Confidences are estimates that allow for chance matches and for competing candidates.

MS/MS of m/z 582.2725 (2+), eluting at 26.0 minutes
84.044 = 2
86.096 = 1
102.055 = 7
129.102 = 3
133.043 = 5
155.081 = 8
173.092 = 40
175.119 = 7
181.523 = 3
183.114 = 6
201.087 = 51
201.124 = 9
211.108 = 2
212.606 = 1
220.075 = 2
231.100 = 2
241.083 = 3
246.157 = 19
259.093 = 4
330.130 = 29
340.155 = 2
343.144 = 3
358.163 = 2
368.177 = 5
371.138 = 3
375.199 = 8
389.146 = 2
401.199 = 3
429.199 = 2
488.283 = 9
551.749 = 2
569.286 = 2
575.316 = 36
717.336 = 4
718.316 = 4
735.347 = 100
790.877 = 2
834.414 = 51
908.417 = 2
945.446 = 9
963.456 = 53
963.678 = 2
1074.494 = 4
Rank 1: AEEVC[Carbamidomethyl]SLEAR (99%)
Modifications: carbamidomethylation on C5
Molecular formula: C46H78N14O19S
Precursor error: +1.4 ppm
Intensity explained: 92%
Protein match: Uncharacterized protein (TGME49_265840, S8G7H9)
Species: Toxoplasma gondii
Neutral mass: 1162.530 Da
Residues whose order the peaks leave open: A1-E2
Marked peaks:
  84.044 imm(E-H2O)
  86.096 imm(L/I)
  102.055 imm(E)
  133.043 imm(C(cam))
  173.092 a2
  175.119 y1
  183.114 internal SL-H2O
  201.087 b2
  201.124 internal SL
  231.100 internal EE-CO
  241.083 internal EE-H2O
  246.157 y2
  259.093 internal EE
  330.130 b3
  358.163 internal EEV
  368.177 y6++
  375.199 y3
  429.199 b4
  488.283 y4
  575.316 y5
  717.336 y6-H2O
  718.316 y6-NH3
  735.347 y6
  834.414 y7
  945.446 y8-H2O
  963.456 y8
  1074.494 y9-H2O

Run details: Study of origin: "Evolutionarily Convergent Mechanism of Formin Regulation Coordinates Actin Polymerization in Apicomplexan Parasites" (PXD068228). Species: Toxoplasma gondii ME49. Conditions of this sample: strain: ME49; extract: in-gel tryptic digest. Proteins were digested with trypsin. Instrument for these spectra: Orbitrap Eclipse.